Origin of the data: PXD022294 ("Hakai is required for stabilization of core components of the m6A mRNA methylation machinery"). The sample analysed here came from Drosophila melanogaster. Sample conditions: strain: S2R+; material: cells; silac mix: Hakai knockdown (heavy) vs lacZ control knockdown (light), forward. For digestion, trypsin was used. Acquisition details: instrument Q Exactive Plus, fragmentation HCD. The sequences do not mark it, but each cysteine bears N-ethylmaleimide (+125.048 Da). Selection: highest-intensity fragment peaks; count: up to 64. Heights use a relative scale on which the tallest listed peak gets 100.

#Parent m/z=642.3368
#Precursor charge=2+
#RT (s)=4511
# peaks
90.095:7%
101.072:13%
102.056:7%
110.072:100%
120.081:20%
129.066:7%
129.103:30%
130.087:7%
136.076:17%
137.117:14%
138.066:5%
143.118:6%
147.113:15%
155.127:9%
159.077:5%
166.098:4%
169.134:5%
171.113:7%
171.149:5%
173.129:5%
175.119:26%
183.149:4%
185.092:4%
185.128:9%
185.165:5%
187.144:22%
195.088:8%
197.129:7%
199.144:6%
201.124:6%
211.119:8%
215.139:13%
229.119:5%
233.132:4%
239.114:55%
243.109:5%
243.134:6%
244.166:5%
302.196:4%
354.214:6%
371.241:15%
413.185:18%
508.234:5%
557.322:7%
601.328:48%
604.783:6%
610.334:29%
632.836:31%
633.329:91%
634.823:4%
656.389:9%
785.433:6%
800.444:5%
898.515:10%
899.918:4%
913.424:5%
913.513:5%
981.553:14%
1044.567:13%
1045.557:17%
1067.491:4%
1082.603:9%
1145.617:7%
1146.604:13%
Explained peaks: 175.119: y1 +R, 371.241: y3 +PV, 557.322: y4 +W, 656.389: y5 +V, 785.433: y6 +Q[+0.9840], 898.515: y7 +L, 1045.557: y8 +M[+15.9949], 1146.604: y9 +T, 239.114: b2 +HT, 913.424: b7, 354.214: y3-NH3, 981.553: y8-CH4SO, 1082.603: y9-CH4SO, 211.119: a2, 610.334: prec-CH4SO^2, 633.329: prec-H2O^2, 169.134: internal-PV-CO, 197.129: internal-PV, 201.124: internal-Q[+0.9840]V-CO, 215.139: internal-LQ[+0.9840]-CO, 229.119: internal-Q[+0.9840]V, 243.134: internal-LQ[+0.9840], 110.072: imm H
What it could be:
#1 HTM[+15.9949]LQ[+0.9840]VWPVR - 0.99
PTMs: oxidation on M3 and deamidation on Q5
Molecular formula: C58H90N16O15S
Calculated mass: 1282.6492 Da
Precursor error: +7.6 ppm
Intensity explained: 53%
Bond coverage: 8 of 9
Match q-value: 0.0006
Neutral mass: 1282.659 Da